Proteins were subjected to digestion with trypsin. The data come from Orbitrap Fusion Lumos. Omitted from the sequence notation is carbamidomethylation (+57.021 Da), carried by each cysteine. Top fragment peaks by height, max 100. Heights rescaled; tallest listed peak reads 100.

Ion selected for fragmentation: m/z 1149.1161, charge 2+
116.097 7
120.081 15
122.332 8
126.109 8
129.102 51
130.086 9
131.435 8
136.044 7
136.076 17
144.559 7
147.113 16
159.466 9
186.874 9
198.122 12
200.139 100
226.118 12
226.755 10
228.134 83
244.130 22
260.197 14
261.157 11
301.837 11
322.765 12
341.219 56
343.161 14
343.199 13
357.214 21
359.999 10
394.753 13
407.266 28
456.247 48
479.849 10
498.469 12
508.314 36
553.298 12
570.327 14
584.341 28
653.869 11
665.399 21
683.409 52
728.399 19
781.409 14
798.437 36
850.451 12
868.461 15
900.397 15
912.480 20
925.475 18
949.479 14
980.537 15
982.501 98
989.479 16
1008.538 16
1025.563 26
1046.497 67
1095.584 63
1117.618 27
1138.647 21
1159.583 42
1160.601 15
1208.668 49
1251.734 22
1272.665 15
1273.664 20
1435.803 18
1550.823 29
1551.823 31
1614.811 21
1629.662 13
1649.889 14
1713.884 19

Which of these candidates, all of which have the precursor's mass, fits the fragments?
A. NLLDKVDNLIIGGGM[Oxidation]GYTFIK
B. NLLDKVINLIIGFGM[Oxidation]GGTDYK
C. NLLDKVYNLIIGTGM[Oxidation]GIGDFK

Choice A (NLLDKVDNLIIGGGM[Oxidation]GYTFIK).

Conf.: confident
Assignments:
120.081	F immonium
129.102	y1-H2O
130.086	y1-NH3
136.076	Y immonium
147.113	y1
200.139	a2
228.134	b2
244.130	int DK
260.197	y2
341.219	b3
343.161	int DNL
343.199	int DKV
357.214	int LDK
407.266	y3
456.247	b4
508.314	y4
584.341	b5
665.399	b6-H2O
683.409	b6
728.399	y6
781.409	b7-NH3
798.437	b7
868.461	y8-CH4SO
912.480	b8
925.475	y9-CH4SO
982.501	y10-CH4SO
989.479	y9
1008.538	b9-NH3
1025.563	b9
1046.497	y10
1095.584	y11-CH4SO
1138.647	b10
1159.583	y11
1208.668	y12-CH4SO
1251.734	b11
1272.665	y12
1273.664	y12 M+1
1435.803	y14-CH4SO
1550.823	y15-CH4SO
1551.823	b15-H2O
1614.811	y15
1649.889	y16-CH4SO
1713.884	y16